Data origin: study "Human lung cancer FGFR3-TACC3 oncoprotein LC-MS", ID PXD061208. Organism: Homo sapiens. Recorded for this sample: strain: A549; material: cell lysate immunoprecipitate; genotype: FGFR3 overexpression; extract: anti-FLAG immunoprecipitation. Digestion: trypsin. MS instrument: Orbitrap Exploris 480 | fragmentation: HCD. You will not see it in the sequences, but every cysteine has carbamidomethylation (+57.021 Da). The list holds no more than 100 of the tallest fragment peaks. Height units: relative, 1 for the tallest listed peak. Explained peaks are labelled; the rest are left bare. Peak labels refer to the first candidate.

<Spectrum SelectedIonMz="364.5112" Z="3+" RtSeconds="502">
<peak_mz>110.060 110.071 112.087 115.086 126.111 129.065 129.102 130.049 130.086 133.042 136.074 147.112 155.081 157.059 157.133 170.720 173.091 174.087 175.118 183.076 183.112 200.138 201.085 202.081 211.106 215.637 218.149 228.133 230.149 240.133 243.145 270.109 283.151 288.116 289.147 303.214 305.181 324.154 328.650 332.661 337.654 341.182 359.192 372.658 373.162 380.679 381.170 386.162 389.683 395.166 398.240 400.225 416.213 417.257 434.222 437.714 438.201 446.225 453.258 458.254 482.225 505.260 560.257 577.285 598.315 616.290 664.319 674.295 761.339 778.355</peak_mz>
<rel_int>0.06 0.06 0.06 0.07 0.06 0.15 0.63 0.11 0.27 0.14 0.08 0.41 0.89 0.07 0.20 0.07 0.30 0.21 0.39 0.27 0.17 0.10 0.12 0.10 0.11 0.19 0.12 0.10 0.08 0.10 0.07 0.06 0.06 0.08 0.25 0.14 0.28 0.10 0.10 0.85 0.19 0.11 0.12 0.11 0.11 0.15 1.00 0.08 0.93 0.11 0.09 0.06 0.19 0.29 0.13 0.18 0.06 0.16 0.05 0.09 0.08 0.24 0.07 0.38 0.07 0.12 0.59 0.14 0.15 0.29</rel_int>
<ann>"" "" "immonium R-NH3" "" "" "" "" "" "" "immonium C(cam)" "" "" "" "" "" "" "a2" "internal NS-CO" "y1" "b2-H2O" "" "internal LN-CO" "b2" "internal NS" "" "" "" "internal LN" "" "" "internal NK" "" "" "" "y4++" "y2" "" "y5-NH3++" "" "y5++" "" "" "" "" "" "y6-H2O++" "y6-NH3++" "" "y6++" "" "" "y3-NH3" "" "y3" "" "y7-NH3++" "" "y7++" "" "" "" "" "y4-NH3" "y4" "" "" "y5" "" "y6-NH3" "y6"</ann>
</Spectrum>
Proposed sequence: EALNSCNKR
Reliability: 99%
Modified residues: only the fixed ones; Formula: C42H74N16O16S; Error: -6.6 ppm; Share of listed intensity explained: 53%; Protein: Nucleolin (NCL, P19338); Observed mass: 1090.512 Da